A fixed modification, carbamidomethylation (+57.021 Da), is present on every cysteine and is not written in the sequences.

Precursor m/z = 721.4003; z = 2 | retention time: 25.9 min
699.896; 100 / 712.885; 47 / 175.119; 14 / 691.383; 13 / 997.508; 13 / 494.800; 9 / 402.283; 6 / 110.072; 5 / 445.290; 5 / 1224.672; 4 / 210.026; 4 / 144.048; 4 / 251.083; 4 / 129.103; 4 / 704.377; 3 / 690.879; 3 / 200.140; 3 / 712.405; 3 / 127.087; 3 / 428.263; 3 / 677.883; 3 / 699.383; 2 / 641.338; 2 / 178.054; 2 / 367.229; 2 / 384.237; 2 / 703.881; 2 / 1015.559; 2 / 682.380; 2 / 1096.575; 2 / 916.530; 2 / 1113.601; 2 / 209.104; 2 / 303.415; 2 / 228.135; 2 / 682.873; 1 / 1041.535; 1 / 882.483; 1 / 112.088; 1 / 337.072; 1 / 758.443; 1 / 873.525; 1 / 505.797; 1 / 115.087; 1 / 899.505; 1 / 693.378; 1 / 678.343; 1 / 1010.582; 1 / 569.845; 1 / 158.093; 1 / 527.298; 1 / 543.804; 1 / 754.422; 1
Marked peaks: y1 +R = 175.119, y3 +VK[+43.0058] = 445.290, b2 +NL = 228.135, b3 +R = 384.237, b5 +QE = 641.338, b6 +L = 754.422, b7 +Q = 882.483, b8 +D = 997.508, b9 +V = 1096.575, y1-NH3 = 158.093, y3-NH3 = 428.263, y8-NH3 = 1041.535, a2 = 200.140, prec-NH3^2+ = 712.885, LRQE internal = 527.298, imm R-NH3 = 112.088
Rank 1: NLRQELQDVK[+43.0058]R
Confidence in the match: 0.90
Elemental formula: C59H104N22O20; Mass error: +4.4 ppm; Share of listed intensity explained: 34%; Bonds covered: 8 of 10; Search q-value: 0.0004; Measured neutral mass: 1440.786 Da

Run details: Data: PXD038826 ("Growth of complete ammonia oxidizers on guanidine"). Sample organism: Candidatus Nitrospira inopinata. The proteins had been digested by trypsin. Precursors were fragmented using HCD; instrument: Q Exactive HF.